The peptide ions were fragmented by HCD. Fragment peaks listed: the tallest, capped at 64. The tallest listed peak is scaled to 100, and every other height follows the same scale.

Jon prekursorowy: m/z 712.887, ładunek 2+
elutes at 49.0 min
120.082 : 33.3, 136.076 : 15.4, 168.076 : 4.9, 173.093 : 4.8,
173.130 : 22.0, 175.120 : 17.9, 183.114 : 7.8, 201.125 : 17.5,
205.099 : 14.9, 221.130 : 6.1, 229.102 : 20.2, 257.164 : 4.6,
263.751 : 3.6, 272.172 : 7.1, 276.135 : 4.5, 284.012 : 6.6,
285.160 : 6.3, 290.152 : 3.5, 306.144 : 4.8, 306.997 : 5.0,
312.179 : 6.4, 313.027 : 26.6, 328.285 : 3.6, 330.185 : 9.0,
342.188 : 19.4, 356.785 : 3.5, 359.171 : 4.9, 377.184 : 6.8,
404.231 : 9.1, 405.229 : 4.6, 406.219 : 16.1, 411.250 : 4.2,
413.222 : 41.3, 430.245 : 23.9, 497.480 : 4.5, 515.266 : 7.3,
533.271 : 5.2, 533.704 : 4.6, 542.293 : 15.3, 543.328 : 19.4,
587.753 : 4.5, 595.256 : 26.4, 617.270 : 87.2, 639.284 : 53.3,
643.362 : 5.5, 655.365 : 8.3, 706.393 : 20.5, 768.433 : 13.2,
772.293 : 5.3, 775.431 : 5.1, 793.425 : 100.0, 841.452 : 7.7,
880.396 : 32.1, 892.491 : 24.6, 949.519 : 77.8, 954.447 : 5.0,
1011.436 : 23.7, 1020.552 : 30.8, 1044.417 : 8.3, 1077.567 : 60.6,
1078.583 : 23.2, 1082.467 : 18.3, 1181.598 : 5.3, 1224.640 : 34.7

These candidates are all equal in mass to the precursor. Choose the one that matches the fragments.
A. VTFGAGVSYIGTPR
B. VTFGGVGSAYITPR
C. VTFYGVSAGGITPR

The answer is A, VTFGAGVSYIGTPR.

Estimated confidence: 99%
Fragment assignments: {"175.120": "y1", "272.172": "y2", "430.245": "y4", "543.328": "y5", "706.393": "y6", "793.425": "y7", "892.491": "y8", "949.519": "y9", "1020.552": "y10", "1077.567": "y11", "1224.640": "y12", "201.125": "b2", "533.271": "b6", "413.222": "y4-NH3", "183.114": "b2-H2O", "330.185": "b3-H2O", "515.266": "b6-H2O", "173.130": "a2", "205.099": "int. FG", "276.135": "int. FGA", "285.160": "int. GAGV", "306.144": "int. TFG", "377.184": "int. TFGA", "120.082": "imm. F", "136.076": "imm. Y"}